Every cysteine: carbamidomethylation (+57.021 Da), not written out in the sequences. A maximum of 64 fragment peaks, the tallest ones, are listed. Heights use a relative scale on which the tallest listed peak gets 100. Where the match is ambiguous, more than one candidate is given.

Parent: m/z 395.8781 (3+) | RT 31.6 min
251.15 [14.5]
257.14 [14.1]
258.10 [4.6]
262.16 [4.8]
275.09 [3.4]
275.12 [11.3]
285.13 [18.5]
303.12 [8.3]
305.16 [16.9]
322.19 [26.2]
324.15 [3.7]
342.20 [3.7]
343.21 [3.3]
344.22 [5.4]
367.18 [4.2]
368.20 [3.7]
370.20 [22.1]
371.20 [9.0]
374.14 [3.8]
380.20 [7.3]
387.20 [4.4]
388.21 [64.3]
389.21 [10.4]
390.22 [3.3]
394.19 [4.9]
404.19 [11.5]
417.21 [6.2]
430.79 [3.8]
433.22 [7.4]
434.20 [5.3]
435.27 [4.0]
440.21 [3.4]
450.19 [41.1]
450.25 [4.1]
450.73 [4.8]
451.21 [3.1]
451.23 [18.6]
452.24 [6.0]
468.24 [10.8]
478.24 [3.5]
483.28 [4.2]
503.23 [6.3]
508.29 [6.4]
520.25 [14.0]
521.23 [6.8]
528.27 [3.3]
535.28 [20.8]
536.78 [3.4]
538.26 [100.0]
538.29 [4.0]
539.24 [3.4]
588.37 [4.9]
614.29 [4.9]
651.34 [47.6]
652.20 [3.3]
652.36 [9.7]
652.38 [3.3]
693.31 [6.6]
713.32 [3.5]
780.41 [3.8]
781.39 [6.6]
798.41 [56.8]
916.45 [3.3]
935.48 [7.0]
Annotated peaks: 322.19: y2, 451.23: y3, 538.26: y4, 651.34: y5, 798.41: y6, 935.48: y7, 468.24: y7²⁺, 251.15: b2, 388.21: b3, 535.28: b4, 368.20: b6²⁺, 305.16: y2-NH3, 433.22: y3-H2O, 434.20: y3-NH3, 520.25: y4-H2O, 521.23: y4-NH3, 780.41: y6-H2O, 781.39: y6-NH3, 370.20: b3-H2O, 257.14: internal HF-CO, 275.12: internal HH, 285.13: internal HF
Proposed peptide: LHHFLSEFR - secure, 99%
Elemental formula: C56H80N16O13
Theoretical neutral mass: 1184.6091 Da
Intensity explained: 67%
Bond coverage: 6 of 8
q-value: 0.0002
Precursor neutral mass: 1184.612 Da

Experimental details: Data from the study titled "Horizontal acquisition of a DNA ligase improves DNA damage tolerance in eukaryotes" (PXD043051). organism=Adineta vaga. Recorded for this sample: material: whole animal soluble protein extract. Digestion: trypsin. The peptides were measured on timsTOF Pro.